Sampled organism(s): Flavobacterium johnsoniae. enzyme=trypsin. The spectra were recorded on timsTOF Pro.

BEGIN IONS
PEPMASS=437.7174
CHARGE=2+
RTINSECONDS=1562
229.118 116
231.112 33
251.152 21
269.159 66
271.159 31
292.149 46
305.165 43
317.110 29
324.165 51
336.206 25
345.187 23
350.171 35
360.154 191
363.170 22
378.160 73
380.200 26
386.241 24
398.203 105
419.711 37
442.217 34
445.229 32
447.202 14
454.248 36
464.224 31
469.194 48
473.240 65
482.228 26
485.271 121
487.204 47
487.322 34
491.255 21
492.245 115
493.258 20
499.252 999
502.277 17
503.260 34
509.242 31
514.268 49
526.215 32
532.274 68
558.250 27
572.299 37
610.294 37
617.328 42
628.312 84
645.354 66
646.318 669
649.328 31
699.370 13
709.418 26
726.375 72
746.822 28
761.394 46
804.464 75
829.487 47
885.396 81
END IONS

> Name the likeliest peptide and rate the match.
EVFTEIH
Certainty: 95%

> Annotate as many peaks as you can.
{"229.118": "b2", "251.152": "y2-H2O", "269.159": "y2", "398.203": "y3", "499.252": "y4", "628.312": "y5-H2O", "646.318": "y5"}

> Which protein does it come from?
Methionine-gamma-lyase (SAMN05444388_106131, A0A1M5Q035), residues 408 to 414.